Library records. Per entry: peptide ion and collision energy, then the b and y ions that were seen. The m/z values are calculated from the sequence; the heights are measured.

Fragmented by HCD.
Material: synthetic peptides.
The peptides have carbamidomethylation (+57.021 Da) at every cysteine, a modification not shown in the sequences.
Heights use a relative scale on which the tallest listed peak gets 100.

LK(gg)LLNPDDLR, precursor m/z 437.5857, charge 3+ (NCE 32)
175.119 17 y_1+
288.203 100 y_2+
308.158 72 y_5++
356.229 23 b_2+
403.230 35 y_3+
469.313 38 b_3+
518.257 49 y_4+
582.397 21 b_4+
615.310 97 y_5+
696.440 6 b_5+
729.353 6 y_6+
842.437 1 y_7+

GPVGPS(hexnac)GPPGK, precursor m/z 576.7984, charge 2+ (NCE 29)
147.113 3 y_1+
155.081 100 b_2+
204.134 9 y_2+
254.150 40 b_3+
301.187 11 y_3+
311.171 30 b_4+
398.240 43 y_4+
408.224 4 b_5+
455.261 23 y_5+
548.288 2 y_10++
842.425 26 y_7+
899.447 68 y_8+
998.515 17 y_9+

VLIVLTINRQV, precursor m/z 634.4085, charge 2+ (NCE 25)
213.160 98 b_2+
246.145 5 y_2+
326.244 87 b_3+
402.246 7 y_3+
422.256 5 y_7++
425.312 58 b_4+
471.790 3 y_8++
511.840 5 b_9++
516.289 38 y_4+
528.332 11 y_9++
538.396 19 b_5+
575.869 5 b_10++
584.874 1 y_10++
629.373 38 y_5+
639.444 8 b_6+
730.421 100 y_6+
752.528 1 b_7+
843.505 93 y_7+
942.573 68 y_8+
1022.672 9 b_9+
1055.657 36 y_9+
1150.731 1 b_10+
1168.741 2 y_10+

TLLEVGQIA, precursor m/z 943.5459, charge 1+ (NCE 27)
203.139 6 y_2+
215.139 26 b_2+
328.223 27 b_3+
331.198 8 y_3+
388.219 7 y_4+
457.266 100 b_4+
487.287 26 y_5+
556.334 65 b_5+
613.356 14 b_6+
616.330 12 y_6+
729.414 10 y_7+
741.414 80 b_7+
854.498 74 b_8+

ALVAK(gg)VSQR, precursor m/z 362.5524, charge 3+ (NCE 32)
175.119 15 y_1+
185.128 26 b_2+
284.197 4 b_3+
303.178 8 y_2+
366.212 10 y_5++
390.210 71 y_3+
401.730 8 y_6++
451.264 1 y_7++
489.278 100 y_4+
731.416 27 y_5+
802.453 29 y_6+
901.521 1 y_7+

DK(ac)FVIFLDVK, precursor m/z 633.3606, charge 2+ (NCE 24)
147.113 4 y_1+
246.181 9 y_2+
286.140 75 b_2+
361.208 9 y_3+
433.208 42 b_3+
474.292 7 y_4+
532.277 23 b_4+
575.847 7 y_9++
621.361 29 y_5+
645.361 9 b_5+
734.445 48 y_6+
792.429 4 b_6+
833.513 51 y_7+
905.513 3 b_7+
980.582 100 y_8+
1020.540 2 b_8+